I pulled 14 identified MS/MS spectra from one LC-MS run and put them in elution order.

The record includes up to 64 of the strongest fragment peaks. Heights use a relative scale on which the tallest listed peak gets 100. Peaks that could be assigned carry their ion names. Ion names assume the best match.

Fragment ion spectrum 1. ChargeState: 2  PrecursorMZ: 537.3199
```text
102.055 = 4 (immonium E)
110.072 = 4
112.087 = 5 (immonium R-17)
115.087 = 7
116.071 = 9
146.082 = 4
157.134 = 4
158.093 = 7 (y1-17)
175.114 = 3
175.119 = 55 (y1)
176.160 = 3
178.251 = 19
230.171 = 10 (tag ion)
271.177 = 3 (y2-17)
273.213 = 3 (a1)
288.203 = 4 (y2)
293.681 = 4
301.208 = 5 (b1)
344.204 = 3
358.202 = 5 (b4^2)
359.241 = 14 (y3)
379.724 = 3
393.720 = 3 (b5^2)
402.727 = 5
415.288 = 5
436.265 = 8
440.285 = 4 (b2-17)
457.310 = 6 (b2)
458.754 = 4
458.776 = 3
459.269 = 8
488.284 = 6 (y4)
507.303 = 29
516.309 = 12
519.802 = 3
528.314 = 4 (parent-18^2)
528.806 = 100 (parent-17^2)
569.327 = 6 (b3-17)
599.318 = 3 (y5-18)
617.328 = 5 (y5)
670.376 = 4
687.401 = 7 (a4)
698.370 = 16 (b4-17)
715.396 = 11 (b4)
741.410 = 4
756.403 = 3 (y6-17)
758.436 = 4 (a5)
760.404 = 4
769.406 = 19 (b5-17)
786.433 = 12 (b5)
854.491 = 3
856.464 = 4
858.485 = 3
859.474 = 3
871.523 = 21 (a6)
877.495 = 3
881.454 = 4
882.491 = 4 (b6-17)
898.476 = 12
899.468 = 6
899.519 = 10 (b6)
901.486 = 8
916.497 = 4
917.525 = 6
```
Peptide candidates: {"[TMT6plex]-AREEAIR": "confident, 99%"}
Elemental formula: C42[13C]4H81N14[15N]O14; Backbone bonds with an ion: 6 of 6

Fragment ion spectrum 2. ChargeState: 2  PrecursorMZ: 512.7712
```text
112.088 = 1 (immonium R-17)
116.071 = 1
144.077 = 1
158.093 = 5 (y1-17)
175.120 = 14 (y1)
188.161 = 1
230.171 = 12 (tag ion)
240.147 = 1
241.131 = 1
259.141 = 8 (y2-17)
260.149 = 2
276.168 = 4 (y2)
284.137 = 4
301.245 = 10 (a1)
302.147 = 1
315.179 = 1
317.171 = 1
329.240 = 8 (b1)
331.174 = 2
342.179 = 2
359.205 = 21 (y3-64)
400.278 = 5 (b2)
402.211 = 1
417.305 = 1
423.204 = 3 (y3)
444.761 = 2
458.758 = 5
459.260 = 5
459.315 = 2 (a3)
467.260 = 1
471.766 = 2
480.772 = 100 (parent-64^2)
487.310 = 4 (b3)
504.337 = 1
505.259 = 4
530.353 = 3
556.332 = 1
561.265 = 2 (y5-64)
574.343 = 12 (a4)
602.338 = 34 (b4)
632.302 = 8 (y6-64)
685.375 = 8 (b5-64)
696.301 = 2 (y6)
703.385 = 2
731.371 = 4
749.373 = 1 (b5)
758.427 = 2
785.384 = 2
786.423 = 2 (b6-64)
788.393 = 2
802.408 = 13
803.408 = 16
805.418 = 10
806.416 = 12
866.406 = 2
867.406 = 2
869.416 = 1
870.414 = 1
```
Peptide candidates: {"[TMT6plex]-VASDM[Oxidation]TR": "confident, 99%"}
Elemental formula: C38[13C]4H74N11[15N]O15S; Backbone bonds with an ion: 6 of 6

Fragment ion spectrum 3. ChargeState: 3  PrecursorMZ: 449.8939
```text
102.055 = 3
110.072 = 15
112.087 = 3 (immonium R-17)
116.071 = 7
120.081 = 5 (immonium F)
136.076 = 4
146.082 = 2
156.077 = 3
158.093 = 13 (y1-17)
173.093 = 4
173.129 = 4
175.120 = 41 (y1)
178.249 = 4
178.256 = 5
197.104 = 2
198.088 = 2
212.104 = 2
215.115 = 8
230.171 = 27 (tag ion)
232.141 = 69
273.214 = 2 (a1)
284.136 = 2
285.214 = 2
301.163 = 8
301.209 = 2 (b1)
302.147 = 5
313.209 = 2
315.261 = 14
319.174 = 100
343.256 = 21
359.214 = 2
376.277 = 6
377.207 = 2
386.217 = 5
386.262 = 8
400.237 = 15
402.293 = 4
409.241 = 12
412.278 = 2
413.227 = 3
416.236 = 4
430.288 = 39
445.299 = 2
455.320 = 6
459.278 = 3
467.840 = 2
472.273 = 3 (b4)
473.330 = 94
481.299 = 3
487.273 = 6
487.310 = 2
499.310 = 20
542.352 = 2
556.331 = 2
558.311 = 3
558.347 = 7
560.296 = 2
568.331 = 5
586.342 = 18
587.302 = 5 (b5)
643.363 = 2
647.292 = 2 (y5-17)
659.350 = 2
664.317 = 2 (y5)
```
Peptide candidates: {"[TMT6plex]-AGGGDPNNNFR": "fairly confident, 90%"}
Elemental formula: C53[13C]4H87N18[15N]O19; Backbone bonds with an ion: 5 of 10

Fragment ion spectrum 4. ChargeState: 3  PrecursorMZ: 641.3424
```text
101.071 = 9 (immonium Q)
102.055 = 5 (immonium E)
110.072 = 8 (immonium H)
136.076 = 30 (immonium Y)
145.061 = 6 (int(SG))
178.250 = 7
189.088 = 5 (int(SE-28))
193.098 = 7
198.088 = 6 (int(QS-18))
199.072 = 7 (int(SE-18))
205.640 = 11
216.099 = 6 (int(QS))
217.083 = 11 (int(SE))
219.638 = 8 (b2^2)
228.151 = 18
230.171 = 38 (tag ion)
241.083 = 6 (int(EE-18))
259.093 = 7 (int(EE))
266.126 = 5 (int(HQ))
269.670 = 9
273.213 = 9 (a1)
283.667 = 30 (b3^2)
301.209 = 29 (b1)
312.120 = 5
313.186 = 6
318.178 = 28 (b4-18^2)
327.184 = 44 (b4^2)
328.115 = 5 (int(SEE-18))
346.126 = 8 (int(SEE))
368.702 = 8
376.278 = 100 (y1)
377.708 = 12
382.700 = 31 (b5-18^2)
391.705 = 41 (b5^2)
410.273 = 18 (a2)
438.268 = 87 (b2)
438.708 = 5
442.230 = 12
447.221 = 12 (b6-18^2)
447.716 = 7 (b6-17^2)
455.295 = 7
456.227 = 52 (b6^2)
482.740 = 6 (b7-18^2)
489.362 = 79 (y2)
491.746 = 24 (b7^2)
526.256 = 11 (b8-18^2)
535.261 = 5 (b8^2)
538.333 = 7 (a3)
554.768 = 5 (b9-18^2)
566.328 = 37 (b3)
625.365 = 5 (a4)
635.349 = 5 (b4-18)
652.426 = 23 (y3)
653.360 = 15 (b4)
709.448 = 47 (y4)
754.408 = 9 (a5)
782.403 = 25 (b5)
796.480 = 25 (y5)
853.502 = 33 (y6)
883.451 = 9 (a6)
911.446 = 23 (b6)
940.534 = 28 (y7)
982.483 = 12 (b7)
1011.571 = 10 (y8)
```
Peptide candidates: {"[TMT6plex]-AHQSEEASGSGYIK[TMT6plex]": "confident, 99%"}
Elemental formula: C77[13C]8H134N20[15N]2O28; Backbone bonds with an ion: 13 of 13

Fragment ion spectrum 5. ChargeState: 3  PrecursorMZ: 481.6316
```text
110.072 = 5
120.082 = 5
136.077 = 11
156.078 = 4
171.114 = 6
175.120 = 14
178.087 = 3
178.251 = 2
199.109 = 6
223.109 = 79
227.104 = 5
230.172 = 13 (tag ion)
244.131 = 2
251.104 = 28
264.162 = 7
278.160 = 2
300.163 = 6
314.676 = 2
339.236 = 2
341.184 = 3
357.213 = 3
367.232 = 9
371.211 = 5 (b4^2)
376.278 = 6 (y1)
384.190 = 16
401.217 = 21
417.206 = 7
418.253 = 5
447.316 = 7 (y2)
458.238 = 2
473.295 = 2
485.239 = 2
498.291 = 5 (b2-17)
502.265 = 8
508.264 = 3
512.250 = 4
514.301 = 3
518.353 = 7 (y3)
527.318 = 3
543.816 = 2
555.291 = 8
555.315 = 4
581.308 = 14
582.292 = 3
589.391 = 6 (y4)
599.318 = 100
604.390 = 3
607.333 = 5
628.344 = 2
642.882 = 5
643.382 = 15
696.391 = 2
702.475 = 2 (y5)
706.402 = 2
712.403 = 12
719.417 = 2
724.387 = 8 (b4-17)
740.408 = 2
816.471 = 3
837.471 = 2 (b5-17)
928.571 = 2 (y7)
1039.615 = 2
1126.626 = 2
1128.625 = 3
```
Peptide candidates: {"[TMT6plex]-ERPEIAAAK[TMT6plex]": "fairly confident, 90%"}
Elemental formula: C58[13C]8H113N15[15N]2O18; Backbone bonds with an ion: 6 of 8

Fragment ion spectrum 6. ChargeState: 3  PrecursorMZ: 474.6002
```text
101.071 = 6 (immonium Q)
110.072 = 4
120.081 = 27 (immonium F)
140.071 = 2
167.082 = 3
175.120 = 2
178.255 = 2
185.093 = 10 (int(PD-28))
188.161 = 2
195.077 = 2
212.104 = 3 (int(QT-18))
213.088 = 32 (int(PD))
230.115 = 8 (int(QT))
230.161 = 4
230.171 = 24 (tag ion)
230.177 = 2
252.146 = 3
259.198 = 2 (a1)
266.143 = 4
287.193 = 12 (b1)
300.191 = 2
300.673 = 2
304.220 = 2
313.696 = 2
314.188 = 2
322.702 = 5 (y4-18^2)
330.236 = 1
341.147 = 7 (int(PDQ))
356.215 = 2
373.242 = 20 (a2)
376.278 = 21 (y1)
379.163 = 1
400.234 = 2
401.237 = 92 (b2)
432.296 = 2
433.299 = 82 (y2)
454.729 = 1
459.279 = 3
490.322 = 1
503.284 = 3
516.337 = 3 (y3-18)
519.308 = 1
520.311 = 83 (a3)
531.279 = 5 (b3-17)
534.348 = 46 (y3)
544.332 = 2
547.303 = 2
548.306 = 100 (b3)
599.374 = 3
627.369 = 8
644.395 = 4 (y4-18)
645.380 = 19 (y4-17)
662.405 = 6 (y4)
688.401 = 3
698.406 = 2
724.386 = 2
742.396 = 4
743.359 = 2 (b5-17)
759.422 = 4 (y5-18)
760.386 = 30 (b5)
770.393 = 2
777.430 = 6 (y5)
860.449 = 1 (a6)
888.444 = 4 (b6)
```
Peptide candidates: {"[TMT6plex]-GNFPDQTGK[TMT6plex]": "confident, 99%"}
Elemental formula: C57[13C]8H102N14[15N]2O19; Backbone bonds with an ion: 8 of 8

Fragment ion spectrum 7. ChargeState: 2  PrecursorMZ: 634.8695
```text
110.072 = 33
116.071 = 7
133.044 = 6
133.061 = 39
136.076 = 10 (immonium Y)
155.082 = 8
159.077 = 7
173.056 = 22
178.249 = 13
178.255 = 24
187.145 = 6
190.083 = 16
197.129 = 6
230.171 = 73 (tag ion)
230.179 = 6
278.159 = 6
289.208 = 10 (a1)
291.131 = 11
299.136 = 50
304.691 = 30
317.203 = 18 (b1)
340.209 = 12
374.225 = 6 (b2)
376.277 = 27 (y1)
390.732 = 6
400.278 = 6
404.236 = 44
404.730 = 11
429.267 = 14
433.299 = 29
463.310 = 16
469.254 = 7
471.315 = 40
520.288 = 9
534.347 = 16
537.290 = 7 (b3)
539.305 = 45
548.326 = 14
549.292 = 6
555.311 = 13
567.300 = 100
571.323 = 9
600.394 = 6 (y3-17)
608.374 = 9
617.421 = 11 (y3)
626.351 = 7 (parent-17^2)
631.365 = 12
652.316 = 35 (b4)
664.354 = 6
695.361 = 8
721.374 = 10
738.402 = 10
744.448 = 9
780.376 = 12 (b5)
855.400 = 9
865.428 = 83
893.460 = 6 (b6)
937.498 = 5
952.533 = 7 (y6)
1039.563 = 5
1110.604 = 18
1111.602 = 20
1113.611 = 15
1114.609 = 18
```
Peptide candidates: {"[TMT6plex]-SGYDQLK[TMT6plex]": "fairly confident, 90%"}
Elemental formula: C51[13C]8H95N11[15N]2O17; Backbone bonds with an ion: 6 of 6

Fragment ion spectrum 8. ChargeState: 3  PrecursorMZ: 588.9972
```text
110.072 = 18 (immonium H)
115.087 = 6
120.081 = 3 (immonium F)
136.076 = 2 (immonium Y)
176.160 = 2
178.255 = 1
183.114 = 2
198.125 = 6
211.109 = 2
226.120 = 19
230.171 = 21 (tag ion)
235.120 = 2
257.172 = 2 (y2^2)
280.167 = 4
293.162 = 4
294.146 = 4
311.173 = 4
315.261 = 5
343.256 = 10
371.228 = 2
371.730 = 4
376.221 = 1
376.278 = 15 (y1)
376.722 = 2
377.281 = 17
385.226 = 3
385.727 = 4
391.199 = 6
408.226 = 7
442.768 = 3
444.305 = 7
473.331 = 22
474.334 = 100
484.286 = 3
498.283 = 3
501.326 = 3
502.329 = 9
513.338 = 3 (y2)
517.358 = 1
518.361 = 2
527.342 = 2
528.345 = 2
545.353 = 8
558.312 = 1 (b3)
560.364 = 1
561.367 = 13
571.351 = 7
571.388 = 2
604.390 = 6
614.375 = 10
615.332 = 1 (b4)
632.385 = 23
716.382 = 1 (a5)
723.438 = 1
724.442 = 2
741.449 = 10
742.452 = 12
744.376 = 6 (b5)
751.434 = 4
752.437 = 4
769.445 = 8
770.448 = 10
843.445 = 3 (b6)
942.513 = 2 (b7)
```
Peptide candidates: {"[TMT6plex]-VNDGEVVFYHK[TMT6plex]": "fairly confident, 90%"}
Elemental formula: C76[13C]8H127N17[15N]2O22; Backbone bonds with an ion: 7 of 10

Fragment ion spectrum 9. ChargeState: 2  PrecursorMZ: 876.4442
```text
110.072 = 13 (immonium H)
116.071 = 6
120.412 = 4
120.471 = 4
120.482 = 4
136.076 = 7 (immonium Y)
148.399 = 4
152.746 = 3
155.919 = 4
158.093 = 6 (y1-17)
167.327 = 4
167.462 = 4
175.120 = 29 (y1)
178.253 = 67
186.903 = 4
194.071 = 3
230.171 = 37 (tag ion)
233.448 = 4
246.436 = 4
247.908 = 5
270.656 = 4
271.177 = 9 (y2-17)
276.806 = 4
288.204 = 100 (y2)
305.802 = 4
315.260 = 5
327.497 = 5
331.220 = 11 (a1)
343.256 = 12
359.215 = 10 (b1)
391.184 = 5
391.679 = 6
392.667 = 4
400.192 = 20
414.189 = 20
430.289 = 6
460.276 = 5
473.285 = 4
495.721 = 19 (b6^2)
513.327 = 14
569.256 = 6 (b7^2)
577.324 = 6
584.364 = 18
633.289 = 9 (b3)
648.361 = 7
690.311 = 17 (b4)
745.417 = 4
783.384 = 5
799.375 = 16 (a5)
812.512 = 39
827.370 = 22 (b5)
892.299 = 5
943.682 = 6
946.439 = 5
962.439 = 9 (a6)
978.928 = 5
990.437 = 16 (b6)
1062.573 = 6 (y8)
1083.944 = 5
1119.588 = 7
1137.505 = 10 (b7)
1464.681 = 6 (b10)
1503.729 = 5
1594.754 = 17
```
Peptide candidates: {"[TMT6plex]-EC[Carbamidomethyl]NGHYFLVDIR": "confident, 99%"}
Elemental formula: C75[13C]4H119N20[15N]O22S; Backbone bonds with an ion: 8 of 11

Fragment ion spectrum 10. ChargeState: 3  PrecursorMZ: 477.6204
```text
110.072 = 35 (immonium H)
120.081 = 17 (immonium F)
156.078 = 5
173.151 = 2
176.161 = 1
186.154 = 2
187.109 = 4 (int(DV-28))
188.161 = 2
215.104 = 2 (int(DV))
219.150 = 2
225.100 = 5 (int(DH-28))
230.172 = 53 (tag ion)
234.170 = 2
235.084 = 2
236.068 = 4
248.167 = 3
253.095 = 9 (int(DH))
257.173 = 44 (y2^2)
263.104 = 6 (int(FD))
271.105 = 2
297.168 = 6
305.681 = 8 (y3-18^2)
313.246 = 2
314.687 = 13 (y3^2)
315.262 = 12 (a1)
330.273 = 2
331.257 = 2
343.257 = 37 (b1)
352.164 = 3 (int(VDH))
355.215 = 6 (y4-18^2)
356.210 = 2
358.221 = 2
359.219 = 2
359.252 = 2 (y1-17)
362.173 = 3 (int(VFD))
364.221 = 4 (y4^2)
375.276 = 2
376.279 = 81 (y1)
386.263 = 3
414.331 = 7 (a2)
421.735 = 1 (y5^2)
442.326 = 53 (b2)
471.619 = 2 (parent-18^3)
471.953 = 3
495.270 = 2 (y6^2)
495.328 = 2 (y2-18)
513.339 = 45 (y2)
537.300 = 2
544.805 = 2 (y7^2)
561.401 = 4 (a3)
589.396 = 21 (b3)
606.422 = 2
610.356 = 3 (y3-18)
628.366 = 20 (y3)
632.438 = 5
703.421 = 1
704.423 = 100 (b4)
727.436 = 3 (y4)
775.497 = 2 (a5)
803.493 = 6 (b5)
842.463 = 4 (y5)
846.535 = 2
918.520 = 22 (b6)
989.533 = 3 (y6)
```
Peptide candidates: {"[TMT6plex]-LVFDVDHK[TMT6plex]": "confident, 99%"}
Elemental formula: C61[13C]8H109N13[15N]2O17; Backbone bonds with an ion: 7 of 7

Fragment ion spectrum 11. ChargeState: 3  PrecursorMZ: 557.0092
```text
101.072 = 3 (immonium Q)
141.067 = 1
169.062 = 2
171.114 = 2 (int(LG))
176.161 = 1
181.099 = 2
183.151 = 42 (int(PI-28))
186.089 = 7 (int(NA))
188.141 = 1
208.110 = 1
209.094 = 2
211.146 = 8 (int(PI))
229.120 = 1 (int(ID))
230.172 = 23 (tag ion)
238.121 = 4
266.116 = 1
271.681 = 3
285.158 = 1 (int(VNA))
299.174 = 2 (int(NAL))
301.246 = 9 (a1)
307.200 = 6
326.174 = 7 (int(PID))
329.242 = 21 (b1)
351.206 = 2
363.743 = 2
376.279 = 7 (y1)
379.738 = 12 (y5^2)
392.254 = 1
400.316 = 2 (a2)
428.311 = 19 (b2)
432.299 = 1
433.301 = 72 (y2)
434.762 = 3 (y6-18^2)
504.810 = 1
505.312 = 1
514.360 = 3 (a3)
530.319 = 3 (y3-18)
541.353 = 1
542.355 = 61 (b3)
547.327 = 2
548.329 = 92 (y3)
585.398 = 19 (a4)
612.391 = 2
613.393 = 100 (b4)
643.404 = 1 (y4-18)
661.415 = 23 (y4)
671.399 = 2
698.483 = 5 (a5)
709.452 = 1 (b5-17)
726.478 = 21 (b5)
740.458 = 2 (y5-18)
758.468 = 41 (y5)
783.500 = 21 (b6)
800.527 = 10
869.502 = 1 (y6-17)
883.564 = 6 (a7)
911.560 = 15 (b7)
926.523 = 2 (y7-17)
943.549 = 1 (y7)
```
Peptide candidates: {"[TMT6plex]-VVNALGQPIDGK[TMT6plex]": "confident, 99%"}
Elemental formula: C69[13C]8H131N17[15N]2O21; Backbone bonds with an ion: 11 of 11

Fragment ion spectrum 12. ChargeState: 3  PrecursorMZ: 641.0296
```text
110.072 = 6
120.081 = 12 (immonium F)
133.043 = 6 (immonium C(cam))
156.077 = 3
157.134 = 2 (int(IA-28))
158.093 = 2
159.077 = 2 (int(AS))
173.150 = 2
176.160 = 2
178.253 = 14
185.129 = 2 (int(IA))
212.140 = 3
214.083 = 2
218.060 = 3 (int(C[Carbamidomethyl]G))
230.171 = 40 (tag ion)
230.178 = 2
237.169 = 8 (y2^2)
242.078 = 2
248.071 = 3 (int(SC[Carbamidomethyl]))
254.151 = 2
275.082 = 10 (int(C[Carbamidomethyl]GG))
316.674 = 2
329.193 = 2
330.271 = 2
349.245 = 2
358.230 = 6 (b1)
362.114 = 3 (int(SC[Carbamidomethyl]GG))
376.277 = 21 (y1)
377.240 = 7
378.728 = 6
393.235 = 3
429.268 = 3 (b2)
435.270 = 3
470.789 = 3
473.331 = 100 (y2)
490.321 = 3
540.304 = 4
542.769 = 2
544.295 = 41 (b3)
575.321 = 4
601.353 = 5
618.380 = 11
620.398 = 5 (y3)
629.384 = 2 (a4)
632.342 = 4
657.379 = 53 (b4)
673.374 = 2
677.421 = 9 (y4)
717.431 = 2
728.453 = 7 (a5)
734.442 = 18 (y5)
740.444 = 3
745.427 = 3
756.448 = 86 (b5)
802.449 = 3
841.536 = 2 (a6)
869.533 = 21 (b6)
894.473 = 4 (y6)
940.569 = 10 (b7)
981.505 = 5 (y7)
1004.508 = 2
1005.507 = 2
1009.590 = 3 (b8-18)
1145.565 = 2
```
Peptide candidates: {"[TMT6plex]-QADLVIASC[Carbamidomethyl]GGFPK[TMT6plex]": "confident, 99%"}
Elemental formula: C80[13C]8H143N19[15N]2O24S; Backbone bonds with an ion: 13 of 13

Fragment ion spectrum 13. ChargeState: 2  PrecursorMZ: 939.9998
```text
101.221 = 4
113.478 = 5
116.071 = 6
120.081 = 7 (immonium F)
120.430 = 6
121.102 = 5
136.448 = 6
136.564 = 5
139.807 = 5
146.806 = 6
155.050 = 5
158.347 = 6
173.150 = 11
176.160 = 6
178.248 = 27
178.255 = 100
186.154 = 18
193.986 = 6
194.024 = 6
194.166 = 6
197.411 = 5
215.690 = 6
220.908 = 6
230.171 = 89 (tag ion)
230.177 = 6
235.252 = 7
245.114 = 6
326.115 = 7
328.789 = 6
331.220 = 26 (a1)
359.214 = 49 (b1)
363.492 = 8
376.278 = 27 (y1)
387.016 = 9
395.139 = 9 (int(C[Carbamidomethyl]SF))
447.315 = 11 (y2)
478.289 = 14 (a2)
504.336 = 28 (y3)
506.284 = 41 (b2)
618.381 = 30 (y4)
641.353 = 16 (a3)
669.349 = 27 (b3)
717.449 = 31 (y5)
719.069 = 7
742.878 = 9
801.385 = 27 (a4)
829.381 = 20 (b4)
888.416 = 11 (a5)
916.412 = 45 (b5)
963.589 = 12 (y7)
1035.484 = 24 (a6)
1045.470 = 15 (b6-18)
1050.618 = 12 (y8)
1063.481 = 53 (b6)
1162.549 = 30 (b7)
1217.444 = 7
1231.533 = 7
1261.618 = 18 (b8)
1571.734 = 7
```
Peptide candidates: {"[TMT6plex]-EFYC[Carbamidomethyl]SFVVNGAK[TMT6plex]": "confident, 99%"}
Elemental formula: C81[13C]8H133N17[15N]2O23S; Backbone bonds with an ion: 11 of 11

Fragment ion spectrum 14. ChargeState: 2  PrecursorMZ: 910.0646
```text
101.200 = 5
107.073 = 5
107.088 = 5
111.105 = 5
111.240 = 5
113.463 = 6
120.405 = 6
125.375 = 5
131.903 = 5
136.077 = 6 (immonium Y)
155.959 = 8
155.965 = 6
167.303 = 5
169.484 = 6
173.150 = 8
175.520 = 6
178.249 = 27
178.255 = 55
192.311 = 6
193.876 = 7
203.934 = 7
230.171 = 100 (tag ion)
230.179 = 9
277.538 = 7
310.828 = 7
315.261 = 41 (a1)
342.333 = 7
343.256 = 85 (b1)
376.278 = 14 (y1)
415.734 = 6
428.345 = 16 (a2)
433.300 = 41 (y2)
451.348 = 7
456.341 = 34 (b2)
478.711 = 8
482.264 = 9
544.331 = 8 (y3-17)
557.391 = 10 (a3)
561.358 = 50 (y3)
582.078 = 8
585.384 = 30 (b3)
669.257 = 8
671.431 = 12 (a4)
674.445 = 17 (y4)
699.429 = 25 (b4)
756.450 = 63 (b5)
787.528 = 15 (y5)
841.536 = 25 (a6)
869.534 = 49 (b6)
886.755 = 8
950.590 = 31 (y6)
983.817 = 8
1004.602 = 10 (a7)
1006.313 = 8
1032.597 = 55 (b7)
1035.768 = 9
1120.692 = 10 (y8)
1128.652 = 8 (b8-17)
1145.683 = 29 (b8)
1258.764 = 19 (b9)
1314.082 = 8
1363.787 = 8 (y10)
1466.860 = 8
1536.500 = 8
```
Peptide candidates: {"[TMT6plex]-LIENGIYLIQGK[TMT6plex]": "confident, 99%"}
Elemental formula: C79[13C]8H145N17[15N]2O22; Backbone bonds with an ion: 11 of 11

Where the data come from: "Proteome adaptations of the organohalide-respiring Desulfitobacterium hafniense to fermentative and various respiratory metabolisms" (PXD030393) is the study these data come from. In terms of species, the sample is from Desulfitobacterium hafniense DCB-2. Experimental condition: strain: DCB-2; material: cells; extract: OFF-Gel peptide fraction; fraction: 05. Protein cleavage by trypsin. Fragmentation by HCD; spectra measured on Orbitrap Fusion Lumos.